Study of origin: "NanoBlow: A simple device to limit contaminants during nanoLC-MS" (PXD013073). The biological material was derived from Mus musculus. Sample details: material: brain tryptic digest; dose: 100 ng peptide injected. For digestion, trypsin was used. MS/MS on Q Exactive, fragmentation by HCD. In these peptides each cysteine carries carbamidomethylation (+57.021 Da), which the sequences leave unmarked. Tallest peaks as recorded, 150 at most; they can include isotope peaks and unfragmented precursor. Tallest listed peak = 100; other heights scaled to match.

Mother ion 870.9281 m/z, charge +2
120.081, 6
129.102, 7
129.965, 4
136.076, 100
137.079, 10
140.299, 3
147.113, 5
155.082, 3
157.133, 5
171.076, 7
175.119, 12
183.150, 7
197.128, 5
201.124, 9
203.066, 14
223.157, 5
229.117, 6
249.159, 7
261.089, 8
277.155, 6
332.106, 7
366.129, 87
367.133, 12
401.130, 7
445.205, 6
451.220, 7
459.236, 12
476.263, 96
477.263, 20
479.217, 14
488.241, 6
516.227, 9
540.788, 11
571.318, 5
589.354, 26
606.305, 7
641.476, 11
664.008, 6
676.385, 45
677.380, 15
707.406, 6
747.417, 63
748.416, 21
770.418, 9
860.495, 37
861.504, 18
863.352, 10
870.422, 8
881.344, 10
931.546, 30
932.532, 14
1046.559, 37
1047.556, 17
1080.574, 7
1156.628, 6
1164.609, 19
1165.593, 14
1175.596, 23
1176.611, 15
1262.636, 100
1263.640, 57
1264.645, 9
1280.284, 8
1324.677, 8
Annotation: 120.08 is F immonium, 136.08 is Y immonium, 137.08 is Y immonium M+1, 155.08 is internal PG, 175.12 is y1, 201.12 is internal IS, 203.07 is b2, 249.16 is internal YI-CO, 277.16 is internal YI, 332.11 is internal SED, 366.13 is b3, 367.13 is b3 M+1, 451.22 is a4, 459.24 is y4-NH3, 476.26 is y4, 477.26 is y4 M+1, 479.22 is b4, 589.35 is y5, 676.39 is y6, 747.42 is y7, 748.42 is y7 M+1, 860.50 is y8, 861.50 is y8 M+1, 863.35 is b8-H2O, 881.34 is b8, 931.55 is y9, 1046.56 is y10, 1047.56 is y10 M+1, 1175.60 is y11, 1262.64 is y12, 1263.64 is y12 M+1, 1264.65 is y12 M+2
Interpretation: SDYISEDALASLPGFR, near certain, 99%
Molecular formula: C77H117N19O27
Theoretical neutral mass: 1739.8366 Da
Precursor mass error: +2.9 ppm
Backbone bonds with an ion: 12 of 15
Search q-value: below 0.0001
Source protein: Glycerophosphocholine cholinephosphodiesterase ENPP6 (Enpp6, Q8BGN3)
Position in protein: 36-51
Protein's organism: Mus musculus
Neutral mass: 1739.842 Da
Order not shown by the fragments: S1-D2, P13-F15